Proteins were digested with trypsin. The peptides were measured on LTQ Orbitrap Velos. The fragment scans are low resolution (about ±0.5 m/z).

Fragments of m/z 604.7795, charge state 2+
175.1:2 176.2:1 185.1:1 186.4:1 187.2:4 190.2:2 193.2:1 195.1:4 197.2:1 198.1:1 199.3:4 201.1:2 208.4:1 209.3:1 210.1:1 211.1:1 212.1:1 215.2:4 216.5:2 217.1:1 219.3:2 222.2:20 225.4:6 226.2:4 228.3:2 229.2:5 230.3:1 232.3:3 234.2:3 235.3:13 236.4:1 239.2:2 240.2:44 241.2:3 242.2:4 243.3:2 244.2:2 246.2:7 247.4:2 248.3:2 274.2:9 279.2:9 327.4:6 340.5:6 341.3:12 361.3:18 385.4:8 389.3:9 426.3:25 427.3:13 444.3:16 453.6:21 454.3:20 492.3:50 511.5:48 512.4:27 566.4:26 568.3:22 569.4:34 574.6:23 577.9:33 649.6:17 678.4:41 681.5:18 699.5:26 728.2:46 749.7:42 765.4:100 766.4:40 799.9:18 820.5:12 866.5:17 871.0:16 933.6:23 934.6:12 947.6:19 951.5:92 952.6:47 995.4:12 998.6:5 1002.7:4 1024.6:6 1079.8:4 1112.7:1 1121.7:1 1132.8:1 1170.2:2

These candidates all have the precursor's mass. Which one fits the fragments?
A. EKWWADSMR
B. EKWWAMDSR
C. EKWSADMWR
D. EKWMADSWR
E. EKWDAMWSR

EKWSADMWR, choice C. Matched b and y ions by option: 5 for A, 6 for B, 8 for C, 6 for D and 6 for E.

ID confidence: 0.99
Ion assignments: 175.1 -> y1 | 240.2 -> b2-H2O | 361.3 -> y2 | 426.3 -> b3-H2O | 444.3 -> b3 | 492.3 -> y3 | 678.4 -> y5 | 699.5 -> b6-H2O | 765.4 -> y6 | 766.4 -> y6 isotope | 951.5 -> y7 | 952.6 -> y7 isotope